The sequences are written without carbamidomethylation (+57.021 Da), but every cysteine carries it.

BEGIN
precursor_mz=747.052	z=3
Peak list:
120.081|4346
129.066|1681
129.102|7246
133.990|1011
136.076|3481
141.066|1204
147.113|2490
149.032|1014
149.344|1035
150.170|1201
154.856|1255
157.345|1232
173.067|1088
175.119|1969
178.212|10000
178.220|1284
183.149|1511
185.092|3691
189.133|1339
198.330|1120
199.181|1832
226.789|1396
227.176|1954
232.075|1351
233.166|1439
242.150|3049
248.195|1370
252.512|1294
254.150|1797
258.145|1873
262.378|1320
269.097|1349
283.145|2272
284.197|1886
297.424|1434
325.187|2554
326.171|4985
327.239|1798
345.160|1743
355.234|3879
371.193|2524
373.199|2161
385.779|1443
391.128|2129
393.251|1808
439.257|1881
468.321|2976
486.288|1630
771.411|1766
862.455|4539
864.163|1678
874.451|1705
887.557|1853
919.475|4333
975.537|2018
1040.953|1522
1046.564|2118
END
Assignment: unknown

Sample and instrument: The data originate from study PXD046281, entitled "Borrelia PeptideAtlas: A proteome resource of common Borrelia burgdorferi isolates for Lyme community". Organism: Borreliella burgdorferi.